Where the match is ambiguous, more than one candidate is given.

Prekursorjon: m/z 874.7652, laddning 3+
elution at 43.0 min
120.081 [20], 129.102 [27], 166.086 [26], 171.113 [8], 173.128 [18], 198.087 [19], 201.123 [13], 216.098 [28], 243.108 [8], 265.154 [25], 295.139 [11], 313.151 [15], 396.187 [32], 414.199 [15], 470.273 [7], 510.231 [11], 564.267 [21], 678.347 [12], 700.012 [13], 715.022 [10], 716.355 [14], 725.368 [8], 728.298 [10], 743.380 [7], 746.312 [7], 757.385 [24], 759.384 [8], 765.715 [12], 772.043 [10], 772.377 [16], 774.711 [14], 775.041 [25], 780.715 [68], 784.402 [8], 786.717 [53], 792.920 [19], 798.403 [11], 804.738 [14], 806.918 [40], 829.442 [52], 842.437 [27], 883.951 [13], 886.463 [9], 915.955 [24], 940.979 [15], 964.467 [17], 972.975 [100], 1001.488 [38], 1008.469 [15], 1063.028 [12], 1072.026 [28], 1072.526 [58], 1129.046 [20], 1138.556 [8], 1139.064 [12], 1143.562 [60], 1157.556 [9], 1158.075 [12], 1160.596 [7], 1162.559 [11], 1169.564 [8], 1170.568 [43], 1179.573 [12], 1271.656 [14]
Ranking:
1. TDTERLIGDAAKNQVAM[+15.9949]NPTNTVF | almost certain, 99%
Mods: oxidation on M17
Chemical formula: C110H180N32O40S
Theoretical neutral mass: 2621.2755 Da
Precursor error: -0.7 ppm
Share of listed intensity explained: 64%
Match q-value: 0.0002
Protein match: Heat shock cognate 71 kDa protein (HSPA8, P11142)
Protein positions: 45-68
Neutral mass: 2621.274 Da
Interpreted peaks: y1 at 166.086, y2 at 265.154, y6 at 678.347, b6 at 716.355, b7 at 829.442, b8 at 886.463, b9 at 1001.488, b10 at 1072.526, b11 at 1143.562, b12 at 1271.656, b14^2 at 757.385, b15^2 at 806.918, b16^2 at 842.437, b17^2 at 915.955, b18^2 at 972.975, b20^2 at 1072.026, b21^2 at 1129.046, b22^2 at 1179.573, y5-17 at 564.267, b15-17^2 at 798.403, b18-17^2 at 964.467, b20-18^2 at 1063.028, b22-18^2 at 1170.568, IG internal at 171.113, TV-28 internal at 173.128, TN-18 internal at 198.087, TV internal at 201.123, TN internal at 216.098, NQ internal at 243.108, NPT-18 internal at 295.139, NPT internal at 313.151, PTNT internal at 414.199, KNQV internal at 470.273, imm(F) at 120.081

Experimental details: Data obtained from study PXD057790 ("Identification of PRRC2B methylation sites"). Source species: Homo sapiens. Recorded for this sample: strain: HEK 293T; extract: chymotrypsin digest. Proteins were proteolysed with chymotrypsin. Spectra were acquired by HCD fragmentation; the instrument was Q Exactive.